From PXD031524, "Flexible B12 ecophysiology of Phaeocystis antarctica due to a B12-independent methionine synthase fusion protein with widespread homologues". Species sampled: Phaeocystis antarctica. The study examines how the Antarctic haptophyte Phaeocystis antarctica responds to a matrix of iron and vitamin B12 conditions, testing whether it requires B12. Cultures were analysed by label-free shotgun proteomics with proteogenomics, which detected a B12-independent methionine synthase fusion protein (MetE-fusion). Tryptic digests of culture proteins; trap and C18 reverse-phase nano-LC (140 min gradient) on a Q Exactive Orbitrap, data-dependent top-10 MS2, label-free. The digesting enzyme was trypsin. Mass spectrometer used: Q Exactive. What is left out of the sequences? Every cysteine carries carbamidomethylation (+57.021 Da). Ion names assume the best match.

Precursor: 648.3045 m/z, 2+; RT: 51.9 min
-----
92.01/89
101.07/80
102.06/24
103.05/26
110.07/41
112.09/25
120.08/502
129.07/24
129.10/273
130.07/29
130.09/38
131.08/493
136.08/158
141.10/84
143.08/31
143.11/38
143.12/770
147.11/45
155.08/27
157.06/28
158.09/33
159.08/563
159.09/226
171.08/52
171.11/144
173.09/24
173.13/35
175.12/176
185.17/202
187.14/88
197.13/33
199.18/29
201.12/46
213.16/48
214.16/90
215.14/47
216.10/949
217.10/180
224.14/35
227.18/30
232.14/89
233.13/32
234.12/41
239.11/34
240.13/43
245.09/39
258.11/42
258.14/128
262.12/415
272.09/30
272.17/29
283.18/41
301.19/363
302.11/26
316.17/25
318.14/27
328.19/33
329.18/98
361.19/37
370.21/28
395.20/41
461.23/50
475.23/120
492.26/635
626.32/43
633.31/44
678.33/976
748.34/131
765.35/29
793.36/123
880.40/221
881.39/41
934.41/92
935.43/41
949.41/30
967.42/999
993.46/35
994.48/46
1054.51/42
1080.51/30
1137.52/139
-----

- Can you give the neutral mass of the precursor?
  The m/z less the proton mass (1.00728), all multiplied by 2, is 1294.594 Da.

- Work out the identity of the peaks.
  175.12 (y1), 232.14 (y2), 395.20 (y3), 492.26 (y4), 678.33 (y5), 793.36 (y6), 880.40 (y7), 967.42 (y8), 1080.51 (y9), 159.08 (b2), 216.10 (b3), 329.18 (b4), 158.09 (y1-NH3), 475.23 (y4-NH3), 949.41 (y8-H2O), 131.08 (a2), 301.19 (a4), 101.07 (int. AG-CO), 129.07 (int. AG), 143.12 (int. GI-CO), 171.11 (int. GI), 173.13 (int. IS-CO), 201.12 (int. IS), 240.13 (int. GIS-H2O), 258.14 (int. GIS), 302.11 (int. DW), 318.14 (int. PYG), 112.09 (immonium R-NH3), 136.08 (immonium Y), 159.09 (immonium W)

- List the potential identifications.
  #1 SAGISSDWPYGR: 0.99

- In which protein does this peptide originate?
  Uncharacterized protein (PANT1444_LOCUS3472, A0A7S0E3T2), residues 273 to 284.

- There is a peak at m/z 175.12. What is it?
  m/z 175.12: y1, the last residue (R), charge 1+.

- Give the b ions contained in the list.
  b2, b3 and b4.

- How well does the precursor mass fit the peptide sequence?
  The error is +0.2 ppm relative to the theoretical m/z of 648.3044.